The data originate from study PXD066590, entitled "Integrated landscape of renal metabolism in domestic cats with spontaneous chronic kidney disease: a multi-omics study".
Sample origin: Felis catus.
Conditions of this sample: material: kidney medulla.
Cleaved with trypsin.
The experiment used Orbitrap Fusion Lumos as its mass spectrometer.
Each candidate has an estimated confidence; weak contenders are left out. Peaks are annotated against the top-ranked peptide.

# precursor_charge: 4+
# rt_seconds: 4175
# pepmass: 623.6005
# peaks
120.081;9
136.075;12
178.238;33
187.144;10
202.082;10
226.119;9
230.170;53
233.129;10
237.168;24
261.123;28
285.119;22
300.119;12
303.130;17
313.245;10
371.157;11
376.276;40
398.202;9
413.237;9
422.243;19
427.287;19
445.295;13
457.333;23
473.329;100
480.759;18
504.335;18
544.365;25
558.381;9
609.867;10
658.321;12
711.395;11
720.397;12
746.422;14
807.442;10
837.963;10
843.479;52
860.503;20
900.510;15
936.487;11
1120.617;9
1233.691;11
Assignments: 376.276 (y1 +K[TMT6plex]); 473.329 (y2 +P); 237.168 (y2²⁺); 544.365 (y3 +A); 746.422 (y5 +SD); 843.479 (y6 +P); 422.243 (y6²⁺); 202.082 (b2 +SN); 303.130 (b3 +T); 860.503 (b6 +ISK[TMT6plex]); 1120.617 (b8 +PY); 413.237 (y6-H2O²⁺); 807.442 (y13-H2O²⁺); 285.119 (b3-H2O); 398.202 (b4-H2O); 233.129 (int PY-CO); 261.123 (int PY); 300.119 (int PSD); 371.157 (int PSDA); 427.287 (int SK[TMT6plex]-H2O); 445.295 (int SK[TMT6plex]); 558.381 (int ISK[TMT6plex]); 136.075 (imm Y); 230.170 (cleaved tag)
Possible identities:
1. SNTISK[TMT6plex]PYISNTLPSDAPK[TMT6plex]: confident
PTMs: a TMT 6/10/11-plex tag on K6 and a TMT 6/10/11-plex tag on K19
Formula: C105[13C]8H185N25[15N]2O35
Intensity explained: 71%
Backbone bonds with an ion: 9 of 18
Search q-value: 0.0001
Organism: Felis catus
Observed mass: 2490.373 Da
Order not shown by the fragments: S1-N2, I4-K6, P7-Y8, I9-L13, S15-D16